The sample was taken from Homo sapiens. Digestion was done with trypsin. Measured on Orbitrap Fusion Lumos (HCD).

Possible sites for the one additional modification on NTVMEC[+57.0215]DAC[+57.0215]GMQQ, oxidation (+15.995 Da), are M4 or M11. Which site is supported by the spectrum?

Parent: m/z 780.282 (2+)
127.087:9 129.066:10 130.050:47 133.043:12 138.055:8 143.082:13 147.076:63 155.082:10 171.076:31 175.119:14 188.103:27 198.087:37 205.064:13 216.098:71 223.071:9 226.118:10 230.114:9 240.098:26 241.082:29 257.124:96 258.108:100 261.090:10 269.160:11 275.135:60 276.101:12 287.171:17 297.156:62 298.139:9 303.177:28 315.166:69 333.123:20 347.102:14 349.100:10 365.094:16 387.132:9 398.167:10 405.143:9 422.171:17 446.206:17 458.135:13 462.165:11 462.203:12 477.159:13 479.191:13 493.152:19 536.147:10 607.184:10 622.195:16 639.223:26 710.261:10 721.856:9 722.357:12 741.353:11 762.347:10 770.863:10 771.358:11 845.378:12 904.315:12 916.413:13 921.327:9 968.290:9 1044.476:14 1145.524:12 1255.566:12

Ion evidence (y_3 at 422.171, b_4 at 446.206 and y_5 at 639.223) fits M11, not M4. M11 bears the modification, and the peptide is NTVMEC[+57.0215]DAC[+57.0215]GM[+15.9949]QQ.

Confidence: secure
Explained peaks:
| m/z | ion |
|---|---|
| 147.076 | y_1 |
| 275.135 | y_2 |
| 422.171 | y_3 |
| 479.191 | y_4 |
| 639.223 | y_5 |
| 710.261 | y_6 |
| 216.098 | b_2 |
| 315.166 | b_3 |
| 446.206 | b_4 |
| 129.066 | y_1-18 |
| 130.050 | y_1-17 |
| 257.124 | y_2-18 |
| 258.108 | y_2-17 |
| 405.143 | y_3-17 |
| 462.165 | y_4-17 |
| 622.195 | y_5-17 |
| 968.290 | y_8-17 |
| 198.087 | b_2-18 |
| 297.156 | b_3-18 |
| 298.139 | b_3-17 |
| 904.315 | b_8-17 |
| 188.103 | a_2 |
| 287.171 | a_3 |
| 205.064 | internal GM[+15.9949] |
| 261.090 | internal ME |
| 276.101 | internal M[+15.9949]Q |
| 333.123 | internal GM[+15.9949]Q |
| 347.102 | internal C[+57.0215]DA |
| 365.094 | internal C[+57.0215]GM[+15.9949] |
| 493.152 | internal C[+57.0215]GM[+15.9949]Q |
| 536.147 | internal MEC[+57.0215]D |
| 133.043 | immonium C(cam) |